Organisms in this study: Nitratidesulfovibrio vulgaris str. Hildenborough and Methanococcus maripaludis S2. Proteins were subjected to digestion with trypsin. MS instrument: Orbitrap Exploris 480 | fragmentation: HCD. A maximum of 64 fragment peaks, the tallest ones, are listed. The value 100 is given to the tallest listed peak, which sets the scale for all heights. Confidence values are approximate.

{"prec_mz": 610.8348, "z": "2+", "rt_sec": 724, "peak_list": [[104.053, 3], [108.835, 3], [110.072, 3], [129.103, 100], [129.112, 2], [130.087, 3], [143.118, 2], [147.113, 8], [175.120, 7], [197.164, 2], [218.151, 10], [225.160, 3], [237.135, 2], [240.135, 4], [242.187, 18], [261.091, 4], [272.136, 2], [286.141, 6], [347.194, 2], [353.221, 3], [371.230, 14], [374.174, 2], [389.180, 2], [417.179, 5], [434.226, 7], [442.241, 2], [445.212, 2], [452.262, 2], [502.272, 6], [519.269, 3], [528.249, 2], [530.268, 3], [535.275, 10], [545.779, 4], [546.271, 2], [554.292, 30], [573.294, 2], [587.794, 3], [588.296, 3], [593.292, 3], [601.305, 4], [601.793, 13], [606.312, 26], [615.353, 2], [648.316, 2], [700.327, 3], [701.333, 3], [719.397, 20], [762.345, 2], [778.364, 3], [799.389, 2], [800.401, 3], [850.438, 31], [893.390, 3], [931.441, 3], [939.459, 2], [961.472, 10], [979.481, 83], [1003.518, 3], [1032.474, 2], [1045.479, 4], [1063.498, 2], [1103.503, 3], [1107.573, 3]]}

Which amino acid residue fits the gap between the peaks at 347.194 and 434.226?
It works out to 87.032, which fits serine (S) (residue mass 87.032).

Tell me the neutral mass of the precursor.
Neutral mass = 2 × (m/z − 1.00728) = 1219.655 Da.

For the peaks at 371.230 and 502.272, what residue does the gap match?
Between the peaks lies a gap of 131.042, matching methionine (M), for which the residue mass is 131.040.

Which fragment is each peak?
| m/z | ion |
|---|---|
| 147.11 | y1 |
| 218.15 | y2 |
| 347.19 | y3 |
| 434.23 | y4 |
| 535.28 | y5 |
| 606.31 | y6 |
| 719.40 | y7 |
| 850.44 | y8 |
| 979.48 | y9 |
| 1107.57 | y10 |
| 554.29 | y10 2+ |
| 242.19 | b2 |
| 371.23 | b3 |
| 502.27 | b4 |
| 615.35 | b5 |
| 1003.52 | b9 |
| 129.10 | y1-H2O |
| 130.09 | y1-NH3 |
| 588.30 | y6-H2O |
| 961.47 | y9-H2O |
| 545.78 | y10-NH3 2+ |
| 225.16 | b2-NH3 |
| 353.22 | b3-H2O |
| 261.09 | EM internal |
| 374.17 | EMI internal |
| 445.21 | EMIA internal |
| 104.05 | Imm-M |

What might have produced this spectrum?
  LKEMIATSEAK (firm)

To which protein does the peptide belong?
Methyl-accepting chemotaxis protein (DVU_0608, Q72EH0, Nitratidesulfovibrio vulgaris), residues 351 to 361.

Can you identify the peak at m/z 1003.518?
m/z 1003.518, ion b9, the first 9 residues (LKEMIATSE), charge 1+.